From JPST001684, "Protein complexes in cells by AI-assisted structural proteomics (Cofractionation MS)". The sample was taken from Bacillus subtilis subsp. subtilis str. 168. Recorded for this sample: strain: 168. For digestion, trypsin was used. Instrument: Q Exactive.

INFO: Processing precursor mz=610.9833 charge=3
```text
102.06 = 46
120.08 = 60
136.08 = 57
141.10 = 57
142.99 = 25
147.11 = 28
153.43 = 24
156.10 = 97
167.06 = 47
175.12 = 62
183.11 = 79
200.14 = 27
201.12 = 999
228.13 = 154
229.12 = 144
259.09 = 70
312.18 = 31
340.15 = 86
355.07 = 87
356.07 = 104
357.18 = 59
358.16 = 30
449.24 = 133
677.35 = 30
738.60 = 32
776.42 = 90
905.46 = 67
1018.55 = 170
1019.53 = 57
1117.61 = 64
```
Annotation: 175.12 = y1 +R, 312.18 = y2 +H, 449.24 = y3 +H, 677.35 = y5 +ID, 776.42 = y6 +V, 905.46 = y7 +E, 1018.55 = y8 +L, 1117.61 = y9 +V, 229.12 = b2 +DI, 358.16 = b3 +E, 340.15 = b3-H2O, 201.12 = a2, 200.14 = internal VQ-CO, 228.13 = internal VQ, 259.09 = internal EE, 357.18 = internal EVQ, 102.06 = immonium E
Shortlist:
1) DIEEVQVLEVIDHHR (0.99)
Elemental formula: C79H127N23O27
Calculated mass: 1829.9272 Da
Mass error: +0.5 ppm
Matched intensity: 75%
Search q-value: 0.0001
Protein match: Manganese-dependent inorganic pyrophosphatase (ppaC, P37487)
Position in protein: 85-99
Species: Bacillus subtilis
Precursor neutral mass: 1829.928 Da
Stretches of unproven order: D1-I2, E4-Q6, I11-D12